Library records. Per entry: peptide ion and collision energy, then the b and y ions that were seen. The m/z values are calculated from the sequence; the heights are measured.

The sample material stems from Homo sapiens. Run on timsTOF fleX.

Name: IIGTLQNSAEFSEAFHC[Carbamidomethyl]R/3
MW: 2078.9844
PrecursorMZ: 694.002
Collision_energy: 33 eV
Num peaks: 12
627.27 259 y10²⁺
791.84 223 y13²⁺
898.50 165 b9
898.90 424 y15²⁺
906.39 302 y7
927.42 604 y16²⁺
953.44 374 b17²⁺
983.96 999 y17²⁺
1027.54 496 b10
1053.46 970 y8
1174.61 381 b11
1182.50 302 y9

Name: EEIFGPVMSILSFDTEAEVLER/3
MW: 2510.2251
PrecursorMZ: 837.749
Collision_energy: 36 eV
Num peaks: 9
648.31 494 y11²⁺
761.39 433 y13²⁺
845.44 412 y7
946.48 711 y8
990.46 350 b9
1061.51 731 y9
1070.54 309 y19²⁺
1103.54 999 b10
1208.58 474 y10

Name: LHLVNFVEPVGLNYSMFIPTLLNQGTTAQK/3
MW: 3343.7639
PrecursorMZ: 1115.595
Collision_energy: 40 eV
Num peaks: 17
823.48 401 b7
847.43 273 y8
875.46 435 y16²⁺
907.47 85 b16²⁺
952.53 461 b8
957.00 487 y17²⁺
960.51 196 y9
981.00 802 b17²⁺
1037.55 999 b18²⁺
1070.56 316 y19²⁺
1073.59 102 y10
1086.07 837 b19²⁺
1099.07 376 y20²⁺
1174.64 213 y11
1249.68 256 b22²⁺
1271.70 205 y12
1306.70 239 b23²⁺

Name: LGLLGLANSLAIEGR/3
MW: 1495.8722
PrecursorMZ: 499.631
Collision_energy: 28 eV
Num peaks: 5
522.30 975 y10²⁺
859.46 268 y8
930.50 244 y9
952.58 999 b10
1100.61 634 y11

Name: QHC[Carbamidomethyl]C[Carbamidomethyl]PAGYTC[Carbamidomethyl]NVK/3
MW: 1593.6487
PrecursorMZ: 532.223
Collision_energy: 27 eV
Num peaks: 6
733.80 483 y12²⁺
841.39 822 y7
912.42 435 y8
974.36 999 b8
1009.48 435 y9
1075.41 451 b9

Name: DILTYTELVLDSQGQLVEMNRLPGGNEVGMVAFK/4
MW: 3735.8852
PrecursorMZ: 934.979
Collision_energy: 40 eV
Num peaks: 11
751.42 247 y7
860.44 894 y16²⁺
924.96 619 y17²⁺
949.49 400 b8
974.49 628 y18²⁺
1031.03 999 y19²⁺
1048.56 514 b9
1051.52 209 y10
1095.06 371 y20²⁺
1123.57 419 y21²⁺
1205.60 409 y12

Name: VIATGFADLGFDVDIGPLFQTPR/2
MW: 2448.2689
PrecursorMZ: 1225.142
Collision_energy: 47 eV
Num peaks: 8
775.40 368 b8
858.48 245 y7
888.48 175 b9
915.50 841 y8
945.50 175 b10
1028.59 999 y9
1092.57 859 b11
1143.62 859 y10

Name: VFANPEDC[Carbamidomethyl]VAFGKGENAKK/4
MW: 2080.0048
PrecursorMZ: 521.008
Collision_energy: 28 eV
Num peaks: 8
773.35 651 b7
831.47 220 y8
882.42 513 y16²⁺
933.38 330 b8
978.54 999 y9
1032.45 321 b9
1049.57 302 y10
1103.48 220 b10